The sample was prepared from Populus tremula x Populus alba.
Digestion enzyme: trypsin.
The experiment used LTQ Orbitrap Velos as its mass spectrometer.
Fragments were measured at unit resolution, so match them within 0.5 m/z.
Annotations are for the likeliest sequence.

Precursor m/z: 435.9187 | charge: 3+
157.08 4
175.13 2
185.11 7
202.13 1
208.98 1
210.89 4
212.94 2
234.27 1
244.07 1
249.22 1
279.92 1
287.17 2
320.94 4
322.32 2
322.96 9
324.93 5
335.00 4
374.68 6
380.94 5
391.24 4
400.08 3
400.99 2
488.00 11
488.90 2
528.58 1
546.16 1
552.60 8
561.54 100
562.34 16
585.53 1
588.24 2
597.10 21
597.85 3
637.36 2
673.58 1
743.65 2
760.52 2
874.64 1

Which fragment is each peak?
380.94 -> y7++, 488.00 -> y9++ +TI, 561.54 -> y10++ +F, 597.10 -> y11++ +A, 185.11 -> b2 +LA, 157.08 -> a2

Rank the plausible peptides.
- LAFTISDSVKPK (confidence 99%)